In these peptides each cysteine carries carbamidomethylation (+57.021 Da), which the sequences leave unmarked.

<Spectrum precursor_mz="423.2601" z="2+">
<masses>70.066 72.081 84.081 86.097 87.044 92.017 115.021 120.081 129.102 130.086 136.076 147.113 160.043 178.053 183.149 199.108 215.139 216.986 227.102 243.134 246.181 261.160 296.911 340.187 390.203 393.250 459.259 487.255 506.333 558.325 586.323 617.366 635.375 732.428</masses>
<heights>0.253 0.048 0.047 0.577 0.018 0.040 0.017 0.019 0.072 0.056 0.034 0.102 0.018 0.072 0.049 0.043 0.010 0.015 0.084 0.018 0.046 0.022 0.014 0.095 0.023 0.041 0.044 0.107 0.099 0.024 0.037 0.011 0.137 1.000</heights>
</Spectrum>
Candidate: LPELFVK (prob. 0.99)
Intensity explained: 91% | Bonds covered: 6 of 6 | Protein match: S1/P1 Nuclease (SAMN05444388_110104, A0A1M5SRC4) | Precursor neutral mass: 844.506 Da
Explained peaks:
  70.07 imm(P)
  72.08 imm(V)
  84.08 imm(K-NH3)
  86.10 imm(L/I)
  120.08 imm(F)
  129.10 y(1)-H2O
  130.09 y(1)-NH3
  147.11 y(1)
  183.15 a(2)
  199.11 int. PE-CO
  215.14 int. EL-CO
  227.10 int. PE
  243.13 int. EL
  246.18 y(2)
  261.16 int. LF
  340.19 b(3)
  390.20 int. ELF
  393.25 y(3)
  487.26 int. PELF
  506.33 y(4)
  586.32 int. PELFV
  617.37 y(5)-H2O
  635.38 y(5)
  732.43 y(6)

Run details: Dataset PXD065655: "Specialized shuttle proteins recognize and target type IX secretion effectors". Taxonomy: Flavobacterium johnsoniae. Sample conditions: strain: CJ1827 (streptomycin-resistant derivative of ATCC 17061); material: cell lysate; medium: Casitone Yeast Extract (CYE); extract: anti-GFP co-immunoprecipitation after DSSO cross-linking. Proteolysis: trypsin. Acquisition instrument: Q Exactive Plus. The peak lists were processed by MaxQuant, which moves fragments of known charge to their 1+ m/z.